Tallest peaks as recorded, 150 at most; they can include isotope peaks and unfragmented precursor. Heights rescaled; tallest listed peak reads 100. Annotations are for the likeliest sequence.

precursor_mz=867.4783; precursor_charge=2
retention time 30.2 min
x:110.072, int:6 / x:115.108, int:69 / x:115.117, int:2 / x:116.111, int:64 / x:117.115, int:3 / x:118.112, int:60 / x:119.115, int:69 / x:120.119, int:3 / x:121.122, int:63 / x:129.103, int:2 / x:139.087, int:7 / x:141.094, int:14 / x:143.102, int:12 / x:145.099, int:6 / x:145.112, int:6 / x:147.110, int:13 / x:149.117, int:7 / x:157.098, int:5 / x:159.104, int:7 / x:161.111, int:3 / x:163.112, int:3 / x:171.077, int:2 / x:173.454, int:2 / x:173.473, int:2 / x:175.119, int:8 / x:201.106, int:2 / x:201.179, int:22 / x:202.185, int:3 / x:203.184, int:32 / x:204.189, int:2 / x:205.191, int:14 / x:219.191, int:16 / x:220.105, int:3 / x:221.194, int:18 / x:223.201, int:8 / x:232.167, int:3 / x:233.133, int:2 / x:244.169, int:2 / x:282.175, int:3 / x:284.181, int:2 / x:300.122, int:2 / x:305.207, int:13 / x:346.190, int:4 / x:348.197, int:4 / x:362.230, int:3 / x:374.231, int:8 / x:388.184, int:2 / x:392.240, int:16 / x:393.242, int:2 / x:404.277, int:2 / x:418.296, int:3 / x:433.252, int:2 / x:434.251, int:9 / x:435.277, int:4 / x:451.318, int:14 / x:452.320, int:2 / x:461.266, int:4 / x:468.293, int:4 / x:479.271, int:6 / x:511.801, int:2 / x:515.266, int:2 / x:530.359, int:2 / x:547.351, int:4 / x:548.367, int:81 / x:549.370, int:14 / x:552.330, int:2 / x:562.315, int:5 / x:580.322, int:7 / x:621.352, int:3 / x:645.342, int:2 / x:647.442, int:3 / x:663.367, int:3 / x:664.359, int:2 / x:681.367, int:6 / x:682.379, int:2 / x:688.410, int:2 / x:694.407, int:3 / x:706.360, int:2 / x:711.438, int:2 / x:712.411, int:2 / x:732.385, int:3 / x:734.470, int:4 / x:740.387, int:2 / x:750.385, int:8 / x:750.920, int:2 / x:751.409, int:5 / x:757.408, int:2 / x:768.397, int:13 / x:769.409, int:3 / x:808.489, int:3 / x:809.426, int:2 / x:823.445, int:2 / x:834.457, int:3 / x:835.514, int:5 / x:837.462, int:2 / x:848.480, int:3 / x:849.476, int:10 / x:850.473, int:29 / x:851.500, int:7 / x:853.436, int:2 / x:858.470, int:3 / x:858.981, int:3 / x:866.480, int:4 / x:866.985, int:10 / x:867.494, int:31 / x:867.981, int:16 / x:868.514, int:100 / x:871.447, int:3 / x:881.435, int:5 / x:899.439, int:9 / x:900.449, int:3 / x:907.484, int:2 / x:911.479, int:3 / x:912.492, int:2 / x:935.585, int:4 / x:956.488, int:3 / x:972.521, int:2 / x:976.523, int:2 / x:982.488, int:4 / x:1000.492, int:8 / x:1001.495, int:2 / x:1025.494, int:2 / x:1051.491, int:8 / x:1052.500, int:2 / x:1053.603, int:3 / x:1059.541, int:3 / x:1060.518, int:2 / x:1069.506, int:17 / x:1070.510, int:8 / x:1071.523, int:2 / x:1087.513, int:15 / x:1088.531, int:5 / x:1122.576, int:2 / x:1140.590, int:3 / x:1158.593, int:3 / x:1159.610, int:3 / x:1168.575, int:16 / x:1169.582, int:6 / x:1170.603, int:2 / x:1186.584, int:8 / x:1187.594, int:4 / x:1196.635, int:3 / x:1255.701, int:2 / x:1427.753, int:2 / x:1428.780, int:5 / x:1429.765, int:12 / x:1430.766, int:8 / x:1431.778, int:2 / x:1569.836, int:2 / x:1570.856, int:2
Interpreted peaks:
451.32 y1 +K(itraq8)
548.37 y2 +P
647.44 y3 +V
734.47 y4 +S
835.51 y5 +T
1053.60 y7 +SM
1255.70 y9 +TT
392.24 b1 +(itraq8)-S
479.27 b2 +S
580.32 b3 +T
681.37 b4 +T
768.40 b5 +S
899.44 b6 +M
1000.49 b7 +T
1087.51 b8 +S
1186.58 b9 +V
530.36 y2-H2O
461.27 b2-H2O
562.32 b3-H2O
663.37 b4-H2O
750.39 b5-H2O
881.44 b6-H2O
982.49 b7-H2O
1069.51 b8-H2O
1168.58 b9-H2O
552.33 a3
871.45 a6
1158.59 a9
858.47 prec-H2O^2
115.11 reporter ion
115.12 reporter ion
116.11 reporter ion
117.12 reporter ion
118.11 reporter ion
119.12 reporter ion
120.12 reporter ion
121.12 reporter ion
393.24 b1 isotope
452.32 y1 isotope
549.37 y2 isotope
900.45 b6 isotope
1001.50 b7 isotope
1070.51 b8-H2O isotope
1071.52 b8-H2O 2nd isotope
1169.58 b9-H2O isotope
1187.59 b9 isotope
Peptide call: (itraq8)-SSTTSMTSVPK(itraq8), 0.99
Modified residues: an iTRAQ 8-plex tag on the N-terminus and an iTRAQ 8-plex tag on K11 | Molecular formula: C59[13C]14H128N18[15N]2O25S | Precursor mass error: -4.0 ppm | Bond coverage: 10 of 10 | Precursor neutral mass: 1732.942 Da | Residues the ladder does not order: none

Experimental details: Organism(s): Sus scrofa domesticus. Sample conditions: run type: fraction series; strain: Duroc x Landrace x Large White crossbred; material: longissimus dorsi skeletal muscle; multiplexed diets: control (1.31% lysine), lysine deficiency (0.83% lysine), lysine rescue, pooled reference; fraction: 14. Digested with trypsin. How were the spectra acquired? On Orbitrap Fusion, using HCD.